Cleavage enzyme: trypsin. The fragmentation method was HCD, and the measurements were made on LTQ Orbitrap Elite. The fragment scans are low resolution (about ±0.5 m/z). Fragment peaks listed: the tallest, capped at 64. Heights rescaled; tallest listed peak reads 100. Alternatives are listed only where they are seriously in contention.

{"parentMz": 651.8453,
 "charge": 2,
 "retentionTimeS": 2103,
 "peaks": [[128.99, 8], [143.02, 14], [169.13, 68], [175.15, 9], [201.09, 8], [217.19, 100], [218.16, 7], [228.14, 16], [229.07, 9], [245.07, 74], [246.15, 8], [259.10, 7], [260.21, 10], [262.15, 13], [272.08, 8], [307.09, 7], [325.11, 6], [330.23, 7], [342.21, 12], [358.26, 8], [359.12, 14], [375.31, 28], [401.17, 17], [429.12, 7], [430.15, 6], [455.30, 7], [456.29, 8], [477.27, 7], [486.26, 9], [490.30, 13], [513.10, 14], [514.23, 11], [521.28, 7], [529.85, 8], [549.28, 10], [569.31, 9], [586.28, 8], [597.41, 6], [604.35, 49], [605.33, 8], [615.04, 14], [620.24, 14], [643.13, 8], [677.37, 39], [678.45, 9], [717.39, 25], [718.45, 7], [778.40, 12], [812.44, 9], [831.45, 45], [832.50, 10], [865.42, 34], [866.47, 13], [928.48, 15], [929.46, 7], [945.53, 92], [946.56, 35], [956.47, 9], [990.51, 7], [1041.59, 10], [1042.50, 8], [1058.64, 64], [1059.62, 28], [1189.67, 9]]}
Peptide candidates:
  LMINNLNDISR | 99%
Modifications: none | Formula: C54H95N17O18S | Calculated mass: 1301.6762 Da | Precursor mass error: -0.1 ppm | Residues the ladder does not order: none
What each peak is: [(175.15, "y1"), (217.19, "a2"), (245.07, "b2"), (262.15, "y2"), (330.23, "a3"), (358.26, "b3"), (375.31, "y3"), (455.30, "b4-NH3"), (490.30, "y4"), (529.85, "y9(2+)"), (569.31, "b5-NH3"), (586.28, "b5 or y5-H2O"), (604.35, "y5"), (605.33, "y5 M+1"), (717.39, "y6"), (718.45, "y6 M+1"), (831.45, "y7"), (832.50, "y7 M+1"), (928.48, "b8"), (929.46, "b8 M+1"), (945.53, "y8"), (946.56, "y8 M+1"), (1041.59, "b9"), (1042.50, "b9 M+1"), (1058.64, "y9"), (1059.62, "y9 M+1"), (1189.67, "y10")]